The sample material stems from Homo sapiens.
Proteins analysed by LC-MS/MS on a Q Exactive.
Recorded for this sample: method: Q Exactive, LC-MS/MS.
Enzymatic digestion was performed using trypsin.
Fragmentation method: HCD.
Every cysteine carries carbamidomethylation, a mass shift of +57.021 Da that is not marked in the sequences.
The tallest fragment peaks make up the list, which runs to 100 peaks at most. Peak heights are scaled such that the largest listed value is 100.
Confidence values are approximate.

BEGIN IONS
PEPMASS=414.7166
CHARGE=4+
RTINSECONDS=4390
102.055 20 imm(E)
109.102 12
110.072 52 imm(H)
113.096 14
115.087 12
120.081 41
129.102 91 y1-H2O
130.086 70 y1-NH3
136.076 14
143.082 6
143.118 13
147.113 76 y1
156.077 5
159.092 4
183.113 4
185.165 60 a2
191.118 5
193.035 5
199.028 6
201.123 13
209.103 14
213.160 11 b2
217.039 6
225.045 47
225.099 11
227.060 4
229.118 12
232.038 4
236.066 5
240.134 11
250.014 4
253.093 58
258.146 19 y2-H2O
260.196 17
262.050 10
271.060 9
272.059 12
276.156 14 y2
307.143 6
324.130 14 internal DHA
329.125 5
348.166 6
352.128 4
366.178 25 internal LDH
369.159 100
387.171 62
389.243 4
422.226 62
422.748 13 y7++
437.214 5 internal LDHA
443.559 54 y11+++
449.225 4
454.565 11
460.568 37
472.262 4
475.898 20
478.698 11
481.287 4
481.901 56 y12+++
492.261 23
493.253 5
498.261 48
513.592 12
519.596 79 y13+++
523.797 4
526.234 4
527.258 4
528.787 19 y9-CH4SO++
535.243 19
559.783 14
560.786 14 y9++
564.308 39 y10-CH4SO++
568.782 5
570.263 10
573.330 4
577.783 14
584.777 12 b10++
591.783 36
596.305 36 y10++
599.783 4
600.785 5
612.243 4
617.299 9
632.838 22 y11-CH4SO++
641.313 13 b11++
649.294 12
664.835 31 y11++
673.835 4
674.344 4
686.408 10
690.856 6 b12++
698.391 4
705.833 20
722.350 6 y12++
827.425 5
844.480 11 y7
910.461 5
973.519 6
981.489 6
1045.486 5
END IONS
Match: VLDHAM(ox)EAERLVEK
Conf.: secure
PTMs: oxidation on M6 | Monoisotopic mass: 1654.8349 Da | Explained intensity: 46% | Backbone bonds with an ion: 10 of 13 | Protein match: Spectrin beta chain, non-erythrocytic 2 (SPTBN2, O15020) | Location: 296-309 | Protein's organism: Homo sapiens | Residues the ladder does not order: M6-E7, A8-R10